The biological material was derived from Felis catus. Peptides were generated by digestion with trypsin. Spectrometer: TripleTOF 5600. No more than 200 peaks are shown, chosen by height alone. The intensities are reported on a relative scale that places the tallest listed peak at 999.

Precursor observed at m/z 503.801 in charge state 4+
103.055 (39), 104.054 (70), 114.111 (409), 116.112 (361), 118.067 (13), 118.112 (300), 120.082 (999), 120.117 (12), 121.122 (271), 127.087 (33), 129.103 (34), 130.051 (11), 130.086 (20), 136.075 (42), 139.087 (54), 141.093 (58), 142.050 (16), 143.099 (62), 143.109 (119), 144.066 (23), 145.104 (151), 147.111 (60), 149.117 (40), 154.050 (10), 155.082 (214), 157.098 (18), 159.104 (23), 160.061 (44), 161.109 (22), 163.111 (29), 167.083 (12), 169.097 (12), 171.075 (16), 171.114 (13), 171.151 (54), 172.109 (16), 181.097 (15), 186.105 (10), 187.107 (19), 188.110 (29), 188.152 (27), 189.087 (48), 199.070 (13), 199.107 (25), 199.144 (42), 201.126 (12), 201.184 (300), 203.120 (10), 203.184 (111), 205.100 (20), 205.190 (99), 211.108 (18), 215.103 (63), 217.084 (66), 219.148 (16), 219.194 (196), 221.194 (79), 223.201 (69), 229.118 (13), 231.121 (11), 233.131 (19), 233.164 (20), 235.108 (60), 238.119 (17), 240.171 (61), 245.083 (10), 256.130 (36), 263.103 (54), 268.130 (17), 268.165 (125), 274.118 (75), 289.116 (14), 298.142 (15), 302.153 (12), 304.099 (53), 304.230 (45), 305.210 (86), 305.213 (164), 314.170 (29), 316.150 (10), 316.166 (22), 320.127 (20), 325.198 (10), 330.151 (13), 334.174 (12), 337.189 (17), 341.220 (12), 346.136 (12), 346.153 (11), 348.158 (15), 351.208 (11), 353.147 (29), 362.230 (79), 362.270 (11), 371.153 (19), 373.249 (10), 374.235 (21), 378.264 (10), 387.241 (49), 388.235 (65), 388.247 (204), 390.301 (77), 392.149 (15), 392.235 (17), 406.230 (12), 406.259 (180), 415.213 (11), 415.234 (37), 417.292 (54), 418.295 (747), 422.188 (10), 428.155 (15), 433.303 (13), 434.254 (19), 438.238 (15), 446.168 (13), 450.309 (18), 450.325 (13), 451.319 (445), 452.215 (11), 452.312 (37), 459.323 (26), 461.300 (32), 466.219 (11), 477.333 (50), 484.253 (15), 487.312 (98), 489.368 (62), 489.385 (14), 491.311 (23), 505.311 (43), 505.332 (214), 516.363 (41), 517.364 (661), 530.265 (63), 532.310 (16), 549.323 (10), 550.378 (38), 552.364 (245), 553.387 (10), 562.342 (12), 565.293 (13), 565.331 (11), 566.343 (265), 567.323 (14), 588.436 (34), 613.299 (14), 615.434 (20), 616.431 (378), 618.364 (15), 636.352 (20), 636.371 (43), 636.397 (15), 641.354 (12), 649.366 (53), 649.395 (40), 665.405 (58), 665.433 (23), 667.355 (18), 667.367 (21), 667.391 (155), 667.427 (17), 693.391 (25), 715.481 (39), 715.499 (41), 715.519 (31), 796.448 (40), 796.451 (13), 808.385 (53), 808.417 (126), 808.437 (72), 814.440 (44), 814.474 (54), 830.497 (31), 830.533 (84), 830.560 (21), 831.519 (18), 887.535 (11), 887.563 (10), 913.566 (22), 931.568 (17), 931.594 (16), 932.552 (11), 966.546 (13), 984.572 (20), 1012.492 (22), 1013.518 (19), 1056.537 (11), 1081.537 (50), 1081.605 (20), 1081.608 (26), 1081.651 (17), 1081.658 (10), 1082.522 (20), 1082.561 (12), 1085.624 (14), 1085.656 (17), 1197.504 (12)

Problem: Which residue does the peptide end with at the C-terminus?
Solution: Lysine, written K.

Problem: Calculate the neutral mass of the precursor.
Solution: A neutral mass of 2011.175 Da follows from (m/z − 1.00728) × 4.

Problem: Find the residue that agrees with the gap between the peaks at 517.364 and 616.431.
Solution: gap=99.067; residue=valine (V); residue mass=99.068

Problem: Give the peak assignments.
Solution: b1+ = 418.295; b2+ = 517.364; y1+ = 451.319; tag reporter = 114.111; b3+ = 616.431; tag reporter = 116.112; tag reporter = 118.112; tag reporter = 121.122; y2+ = 552.364; tag ion = 305.213; y3+ = 667.391; internal-PGL = 268.165; b5+ = 830.533; a1+ = 390.301; a2+ = 489.368; y4+ = 814.474; b4+ = 715.499; y4-H2O+ = 796.448; internal-PGLF = 415.234; internal-TPG = 256.130; a3+ = 588.436; internal-VVD = 314.170; y7+ = 1081.608; b6-H2O+ = 913.566; y6+ = 984.572; internal-DTPG = 371.153; internal-TPG-H2O = 238.119; b8+ = 1085.656; b6+ = 931.568; y7-H2O++ = 532.310; y6-H2O+ = 966.546; tag reporter = 120.117; y3-H2O++ = 325.198; internal-VDT = 316.150

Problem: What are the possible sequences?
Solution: [iTRAQ8plex]-LVVVDTPGLFDTK[iTRAQ8plex], 0.99

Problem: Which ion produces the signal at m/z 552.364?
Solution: That peak, m/z 552.364, is y2+: the last 2 residues (TK), charge 1+.

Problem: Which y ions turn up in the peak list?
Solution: y1, y2, y3, y4, y6 and y7.